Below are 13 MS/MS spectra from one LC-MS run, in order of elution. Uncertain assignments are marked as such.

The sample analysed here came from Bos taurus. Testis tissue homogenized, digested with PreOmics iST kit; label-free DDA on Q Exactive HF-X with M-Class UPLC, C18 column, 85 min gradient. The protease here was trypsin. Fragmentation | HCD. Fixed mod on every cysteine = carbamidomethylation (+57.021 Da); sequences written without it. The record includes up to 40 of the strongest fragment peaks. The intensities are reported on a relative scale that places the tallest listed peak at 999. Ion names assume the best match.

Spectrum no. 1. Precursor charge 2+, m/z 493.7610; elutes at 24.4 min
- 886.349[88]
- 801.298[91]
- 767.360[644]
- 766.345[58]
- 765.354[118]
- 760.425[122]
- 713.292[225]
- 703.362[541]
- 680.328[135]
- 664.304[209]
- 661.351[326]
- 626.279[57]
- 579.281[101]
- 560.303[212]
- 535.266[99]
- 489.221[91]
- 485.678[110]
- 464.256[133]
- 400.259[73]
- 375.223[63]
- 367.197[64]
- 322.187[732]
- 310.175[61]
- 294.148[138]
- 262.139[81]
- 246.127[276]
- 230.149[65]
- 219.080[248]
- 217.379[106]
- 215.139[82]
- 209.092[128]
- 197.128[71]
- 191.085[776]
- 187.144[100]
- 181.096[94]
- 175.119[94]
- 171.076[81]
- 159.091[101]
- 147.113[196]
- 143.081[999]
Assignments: y1 (147.113) | b2-H2O (209.092) | y2 (262.139) | y3 (375.223) | y5 (560.303) | y6 (661.351) | y7 (760.425)
Top hit: EPVTGQIDK (high)
Explained intensity: 14% | Protein match: E3 ubiquitin-protein ligase RBBP6 (RBBP6, A0AAA9RXX2) | Protein positions: 1606-1614 | Precursor neutral mass: 985.507 Da

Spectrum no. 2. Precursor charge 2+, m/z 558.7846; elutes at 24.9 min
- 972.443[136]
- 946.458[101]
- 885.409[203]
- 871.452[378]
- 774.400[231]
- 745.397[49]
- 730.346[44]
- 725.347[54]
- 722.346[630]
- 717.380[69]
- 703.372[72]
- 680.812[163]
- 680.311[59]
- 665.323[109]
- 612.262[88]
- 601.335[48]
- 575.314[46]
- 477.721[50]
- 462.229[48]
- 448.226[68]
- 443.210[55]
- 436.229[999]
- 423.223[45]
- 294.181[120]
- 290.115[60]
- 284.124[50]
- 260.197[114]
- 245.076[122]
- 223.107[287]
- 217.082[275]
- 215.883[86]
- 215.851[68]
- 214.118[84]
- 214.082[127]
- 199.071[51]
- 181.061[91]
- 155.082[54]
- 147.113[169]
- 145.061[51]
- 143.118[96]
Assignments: a2 (143.118) | y4 (462.229) | y5 (575.314) | y6 (703.372) | y8 (946.458)
Top hit: AVNEQLTGER (high)
Explained intensity: 6% | Protein match: Centrosomal protein 131 (CEP131, A0A3Q1M407) | Protein positions: 1000-1009 | Precursor neutral mass: 1115.555 Da

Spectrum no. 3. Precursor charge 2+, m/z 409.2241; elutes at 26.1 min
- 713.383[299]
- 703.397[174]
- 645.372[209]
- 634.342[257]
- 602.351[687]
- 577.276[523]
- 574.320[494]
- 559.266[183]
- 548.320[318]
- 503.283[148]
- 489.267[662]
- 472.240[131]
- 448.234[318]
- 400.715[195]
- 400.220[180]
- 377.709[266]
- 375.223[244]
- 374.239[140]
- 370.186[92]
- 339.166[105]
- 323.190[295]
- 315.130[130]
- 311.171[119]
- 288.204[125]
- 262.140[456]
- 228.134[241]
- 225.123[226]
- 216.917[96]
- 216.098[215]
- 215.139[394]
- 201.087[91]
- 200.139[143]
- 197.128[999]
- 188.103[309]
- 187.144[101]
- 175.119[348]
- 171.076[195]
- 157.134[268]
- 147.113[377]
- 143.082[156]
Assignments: y1 (147.113) | a2 (188.103) | b2 (216.098) | y2 (262.140) | b3-H2O (311.171) | y3 (375.223) | parent-H2O 2+ (400.220) | parent-NH3 2+ (400.715) | y4-NH3 (472.240) | y4 (489.267) | y5 (602.351) | y6 (703.397)
Top hit: NTLNIDK (very high)
Explained intensity: 34% | Protein match: Nucleoporin 58 (NUP58, A0AAA9SB14) | Protein positions: 298-304 | Precursor neutral mass: 816.434 Da

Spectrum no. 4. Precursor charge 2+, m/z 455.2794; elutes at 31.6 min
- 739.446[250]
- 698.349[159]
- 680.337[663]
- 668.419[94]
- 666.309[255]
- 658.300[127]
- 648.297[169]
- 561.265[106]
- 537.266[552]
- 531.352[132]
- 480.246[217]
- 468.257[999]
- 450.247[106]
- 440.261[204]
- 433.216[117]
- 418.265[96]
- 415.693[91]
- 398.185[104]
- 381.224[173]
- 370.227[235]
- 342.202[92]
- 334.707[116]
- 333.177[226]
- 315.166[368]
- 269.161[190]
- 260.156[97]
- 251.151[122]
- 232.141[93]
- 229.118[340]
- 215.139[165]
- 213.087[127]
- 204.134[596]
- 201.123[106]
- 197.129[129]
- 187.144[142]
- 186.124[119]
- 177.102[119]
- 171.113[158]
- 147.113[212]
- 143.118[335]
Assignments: a2 (143.118) | y1 (147.113) | b2 (171.113) | y2-H2O (186.124) | y4-NH3 2+ (201.123) | y2 (204.134) | y6 2+ (334.707) | y7 2+ (370.227) | y4 (418.265) | y5 (531.352) | y7 (739.446)
Top hit: AVAHLLTGK (very high)
Explained intensity: 27% | Protein match: Treacle ribosome biosis factor 1 (TCOF1, E1BHU1) | Protein positions: 150-158 | Precursor neutral mass: 908.544 Da
Probably mixed in: ELRSPDEGFEGK, charge 3, m/z 455.22; its peaks: y3 (333.177) | y4 (480.246) | y5 (537.266) | y6 (666.309) | b6 (698.349)

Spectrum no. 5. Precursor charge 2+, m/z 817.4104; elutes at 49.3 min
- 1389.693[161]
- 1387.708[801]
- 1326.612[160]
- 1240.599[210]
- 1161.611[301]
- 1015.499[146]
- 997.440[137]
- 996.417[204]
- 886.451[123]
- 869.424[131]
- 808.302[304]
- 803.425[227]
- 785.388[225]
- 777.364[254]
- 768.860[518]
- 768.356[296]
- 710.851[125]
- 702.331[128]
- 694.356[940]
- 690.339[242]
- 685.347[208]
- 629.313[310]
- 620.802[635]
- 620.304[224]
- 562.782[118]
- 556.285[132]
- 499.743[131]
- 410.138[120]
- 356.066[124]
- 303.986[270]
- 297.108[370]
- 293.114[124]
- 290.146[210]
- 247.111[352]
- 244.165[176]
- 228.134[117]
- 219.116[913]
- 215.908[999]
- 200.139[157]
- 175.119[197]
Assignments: y1 (175.119) | a2 (219.116) | b2 (247.111) | y13-H2O 2+ (685.347) | y6 (690.339) | y13 2+ (694.356) | y7 (803.425) | y11 (1161.611) | y13 (1387.708)
Top hit: M[+15.9949]VPEGTTVLSETPTR (high)
Explained intensity: 36% | Protein match: Protein phosphatase 1 regulatory subunit 18 (PPP1R18, A0AAF6DLE0) | Protein positions: 280-294 | Precursor neutral mass: 1632.806 Da

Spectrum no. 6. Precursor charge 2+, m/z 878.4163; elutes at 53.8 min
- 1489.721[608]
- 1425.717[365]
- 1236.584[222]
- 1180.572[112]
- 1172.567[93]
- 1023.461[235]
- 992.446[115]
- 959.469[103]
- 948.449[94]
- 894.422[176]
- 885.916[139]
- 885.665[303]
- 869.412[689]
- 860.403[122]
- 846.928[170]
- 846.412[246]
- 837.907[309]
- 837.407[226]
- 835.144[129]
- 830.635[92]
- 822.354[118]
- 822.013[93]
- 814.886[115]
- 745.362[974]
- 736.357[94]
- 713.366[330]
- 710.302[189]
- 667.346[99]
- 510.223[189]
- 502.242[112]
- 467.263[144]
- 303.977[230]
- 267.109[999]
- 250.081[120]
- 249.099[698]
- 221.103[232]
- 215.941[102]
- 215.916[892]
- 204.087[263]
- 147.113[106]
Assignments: y1 (147.113) | b2-H2O (249.099) | b2 (267.109) | int(PGVNV) (467.263) | b5-H2O (502.242) | y4 (510.223) | y6 (710.302) | y14-CH4SO 2+ (713.366) | y14-H2O 2+ (736.357) | y14 2+ (745.362) | parent-CH4SO 2+ (846.412) | parent-H2O 2+ (869.412) | y8 (894.422) | y9-CH4SO (959.469) | y9 (1023.461) | y11 (1236.584) | y14-CH4SO (1425.717) | y14 (1489.721)
Top hit: EHPGVNVEALAEESM[+15.9949]K (high)
Explained intensity: 61% | Precursor neutral mass: 1754.818 Da

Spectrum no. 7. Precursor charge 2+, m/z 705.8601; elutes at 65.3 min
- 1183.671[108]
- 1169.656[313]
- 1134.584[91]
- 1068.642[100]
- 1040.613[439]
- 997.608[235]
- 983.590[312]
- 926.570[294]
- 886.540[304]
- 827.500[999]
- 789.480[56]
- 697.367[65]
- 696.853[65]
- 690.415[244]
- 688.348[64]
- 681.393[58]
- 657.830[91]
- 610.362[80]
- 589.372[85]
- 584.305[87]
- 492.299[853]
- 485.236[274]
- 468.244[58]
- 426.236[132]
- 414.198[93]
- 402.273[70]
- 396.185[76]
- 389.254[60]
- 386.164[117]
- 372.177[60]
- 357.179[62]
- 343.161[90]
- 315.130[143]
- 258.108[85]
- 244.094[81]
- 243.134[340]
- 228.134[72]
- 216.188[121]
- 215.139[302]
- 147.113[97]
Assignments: y1 (147.113) | b2 (244.094) | y9 2+ (584.305) | parent-H2O 2+ (696.853)
Top hit: ENYHYVTILMK (low)
Precursor neutral mass: 1409.706 Da
Probably mixed in: GAVDAAVPTNIIAAK, charge 2, m/z 705.90; its peaks: b3 (228.134) | b4 (343.161) | y4 (402.273) | b5 (414.198) | b6 (485.236) | y8 (827.500) | y9 (926.570) | y10 (997.608) | y11 (1068.642) | y12 (1183.671)

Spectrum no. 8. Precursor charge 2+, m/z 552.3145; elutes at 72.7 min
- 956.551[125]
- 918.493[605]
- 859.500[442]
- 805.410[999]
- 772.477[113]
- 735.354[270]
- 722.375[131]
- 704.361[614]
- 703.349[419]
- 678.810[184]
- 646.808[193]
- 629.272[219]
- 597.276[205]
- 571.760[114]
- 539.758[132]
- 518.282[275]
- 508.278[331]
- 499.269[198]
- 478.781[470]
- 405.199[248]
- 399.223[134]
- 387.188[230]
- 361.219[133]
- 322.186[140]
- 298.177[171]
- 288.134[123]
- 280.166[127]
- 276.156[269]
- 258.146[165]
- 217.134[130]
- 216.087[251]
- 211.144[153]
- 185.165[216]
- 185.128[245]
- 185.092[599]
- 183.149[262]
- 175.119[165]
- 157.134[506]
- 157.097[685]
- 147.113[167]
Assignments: y1 (175.119) | a2 (217.134) | y9 2+ (478.781) | y8 (859.500) | y9 (956.551)
Top hit: FPSSNLLLGR (high)
Explained intensity: 12% | Protein match: Starch-binding domain-containing protein 1 (STBD1, E1BAJ4) | Protein positions: 163-172 | Precursor neutral mass: 1102.614 Da
Probably mixed in: SPLTWIEEK, charge 2, m/z 551.79; its peaks: y1 (147.113) | b2 (185.092) | y2 (276.156) | b3 (298.177) | b4 (399.223) | y3 (405.199) | y4 (518.282) | y5 (704.361) | y6 (805.410) | y7 (918.493)

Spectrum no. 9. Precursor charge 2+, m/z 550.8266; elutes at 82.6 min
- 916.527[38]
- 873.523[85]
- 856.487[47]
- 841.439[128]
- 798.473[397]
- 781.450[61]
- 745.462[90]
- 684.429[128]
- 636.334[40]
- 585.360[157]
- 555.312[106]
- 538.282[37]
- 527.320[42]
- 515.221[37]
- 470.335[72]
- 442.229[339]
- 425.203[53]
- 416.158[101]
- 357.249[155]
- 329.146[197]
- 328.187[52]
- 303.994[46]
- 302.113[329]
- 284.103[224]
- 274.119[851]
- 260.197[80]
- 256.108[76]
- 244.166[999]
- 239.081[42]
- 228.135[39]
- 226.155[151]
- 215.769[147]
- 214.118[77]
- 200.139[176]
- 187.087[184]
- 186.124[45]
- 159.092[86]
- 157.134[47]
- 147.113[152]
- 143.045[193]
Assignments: y1 (147.113) | a2 (200.139) | b2 (228.135) | y2 (260.197) | y3 (357.249) | y7 (745.462) | y8-NH3 (856.487) | y8 (873.523)
Top hit: NIQGLFAPLK (high)
Explained intensity: 13% | Protein match: Proteasome maturation protein (POMP, Q3SZV5) | Protein positions: 69-78 | Precursor neutral mass: 1099.639 Da
Probably mixed in: DWNVDLIPK, charge 2, m/z 550.29; its peaks: y2 (244.166) | b2 (302.113) | b3 (416.158) | y4 (470.335) | y5 (585.360) | y6 (684.429) | y7 (798.473)

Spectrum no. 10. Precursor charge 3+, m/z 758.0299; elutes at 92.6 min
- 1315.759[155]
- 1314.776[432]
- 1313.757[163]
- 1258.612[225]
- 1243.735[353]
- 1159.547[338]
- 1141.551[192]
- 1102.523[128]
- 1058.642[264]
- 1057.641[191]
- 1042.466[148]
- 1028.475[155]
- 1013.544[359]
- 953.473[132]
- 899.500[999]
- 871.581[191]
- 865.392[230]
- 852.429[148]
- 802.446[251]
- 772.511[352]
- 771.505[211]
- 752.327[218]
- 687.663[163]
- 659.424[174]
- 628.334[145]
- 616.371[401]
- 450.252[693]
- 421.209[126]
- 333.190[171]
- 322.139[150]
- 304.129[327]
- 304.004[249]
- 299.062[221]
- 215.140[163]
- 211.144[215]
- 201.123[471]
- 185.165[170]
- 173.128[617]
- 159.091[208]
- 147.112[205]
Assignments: y1 (147.112) | y7 (752.327) | y8 (865.392) | b11-H2O (953.473) | y9 (1028.475) | y20-H2O 2+ (1042.466) | y10 (1141.551)
Top hit: LGSPIGQGGFGCIYLADMNSSK (low)
Precursor neutral mass: 2271.068 Da

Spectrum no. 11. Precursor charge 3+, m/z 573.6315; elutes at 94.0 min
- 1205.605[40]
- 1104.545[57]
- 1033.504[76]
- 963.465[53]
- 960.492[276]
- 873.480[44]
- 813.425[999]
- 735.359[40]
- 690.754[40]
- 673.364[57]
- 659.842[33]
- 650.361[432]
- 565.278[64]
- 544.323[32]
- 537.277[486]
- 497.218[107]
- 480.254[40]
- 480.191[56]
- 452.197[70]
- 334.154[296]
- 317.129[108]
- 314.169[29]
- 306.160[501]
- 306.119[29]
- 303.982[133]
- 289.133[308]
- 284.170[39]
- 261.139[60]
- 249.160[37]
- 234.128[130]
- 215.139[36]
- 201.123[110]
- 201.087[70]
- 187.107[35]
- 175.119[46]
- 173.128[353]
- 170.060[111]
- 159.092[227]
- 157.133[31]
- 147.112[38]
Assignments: y1 (147.112) | a2 (173.128) | b2 (201.123) | y2 (284.170) | y4 (544.323) | y11 2+ (659.842) | y5 (673.364) | y7 (873.480) | y8 (1033.504) | y9 (1104.545) | y10 (1205.605)
Top hit: SLAELTACSIELFHK (very high)
Explained intensity: 15% | Precursor neutral mass: 1717.873 Da
Probably mixed in: WFYIGSAFR, charge 2, m/z 573.79; its peaks: y1 (175.119) | b2 (334.154) | y4 (480.254) | b3 (497.218) | y5 (537.277) | y6 (650.361) | y7 (813.425) | y8 (960.492)

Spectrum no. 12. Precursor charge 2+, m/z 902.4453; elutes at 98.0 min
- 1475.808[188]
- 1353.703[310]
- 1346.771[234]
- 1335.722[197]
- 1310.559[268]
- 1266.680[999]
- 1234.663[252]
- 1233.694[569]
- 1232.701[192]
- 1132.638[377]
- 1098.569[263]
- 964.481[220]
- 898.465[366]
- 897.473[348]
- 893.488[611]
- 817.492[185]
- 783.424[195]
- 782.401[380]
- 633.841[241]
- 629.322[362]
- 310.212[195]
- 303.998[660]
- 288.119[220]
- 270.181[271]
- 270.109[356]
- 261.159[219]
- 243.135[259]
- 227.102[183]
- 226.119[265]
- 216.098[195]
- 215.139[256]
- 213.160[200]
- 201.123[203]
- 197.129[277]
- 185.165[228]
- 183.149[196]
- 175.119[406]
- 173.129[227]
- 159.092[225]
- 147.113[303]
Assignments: y1 (147.113) | b3-H2O (270.109) | b3 (288.119) | y12 2+ (633.841) | y8 (898.465) | y12 (1266.680) | y13 (1353.703)
Top hit: ASEYSPASLDTFGAFLK (high)
Explained intensity: 23% | Protein match: Zinc finger protein with KRAB and SCAN domains 1 (ZKSCAN1, E1BIL7) | Protein positions: 544-560 | Precursor neutral mass: 1802.876 Da

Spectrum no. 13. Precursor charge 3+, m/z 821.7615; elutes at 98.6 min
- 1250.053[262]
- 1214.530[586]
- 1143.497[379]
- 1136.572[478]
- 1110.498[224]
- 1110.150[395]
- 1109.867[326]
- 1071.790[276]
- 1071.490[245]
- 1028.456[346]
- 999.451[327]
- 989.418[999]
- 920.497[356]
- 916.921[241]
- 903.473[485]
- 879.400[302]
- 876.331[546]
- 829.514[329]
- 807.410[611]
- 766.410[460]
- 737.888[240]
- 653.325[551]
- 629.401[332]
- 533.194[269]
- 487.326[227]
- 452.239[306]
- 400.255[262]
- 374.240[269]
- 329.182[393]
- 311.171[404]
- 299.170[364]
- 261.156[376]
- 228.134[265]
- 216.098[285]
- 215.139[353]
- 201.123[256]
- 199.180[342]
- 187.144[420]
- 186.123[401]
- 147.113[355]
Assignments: y1 (147.113) | y2 (261.156) | b3 (299.170) | y3 (374.240) | y4 (487.326) | y6 (629.401) | y8 (829.514)
Top hit: ALNLFQGSVEDTSGSQSLAALLNK (high)
Explained intensity: 15% | Protein match: DNA mismatch repair protein Msh2 (MSH2, Q3MHE4) | Protein positions: 309-332 | Precursor neutral mass: 2462.263 Da